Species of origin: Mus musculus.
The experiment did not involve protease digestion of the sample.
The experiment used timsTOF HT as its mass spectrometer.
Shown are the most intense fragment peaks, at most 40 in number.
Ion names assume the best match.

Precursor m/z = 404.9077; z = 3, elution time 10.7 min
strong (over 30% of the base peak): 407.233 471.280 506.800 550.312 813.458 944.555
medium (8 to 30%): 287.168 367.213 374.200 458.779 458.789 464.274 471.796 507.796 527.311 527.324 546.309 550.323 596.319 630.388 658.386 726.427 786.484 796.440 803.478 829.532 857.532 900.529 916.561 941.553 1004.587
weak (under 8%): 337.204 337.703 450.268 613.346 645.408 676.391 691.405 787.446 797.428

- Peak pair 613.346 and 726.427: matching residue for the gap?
  They sit 113.081 apart, and that matches leucine or isoleucine (L/I) (residue mass 113.084).

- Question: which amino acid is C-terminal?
  Histidine, i.e. H.

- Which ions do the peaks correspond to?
  613.346 y5, 726.427 y6 +I, 813.458 y7 +S, 407.233 y7++, 941.553 y8 +K, 471.280 y8++, 506.800 y9++ +A, 550.312 y10++ +S, 367.213 y10+++, 944.555 b9, 596.319 y5-NH3, 796.440 y7-NH3, 916.561 a9

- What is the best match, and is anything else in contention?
  LSAKSIRSTLH
Est. probability: 99%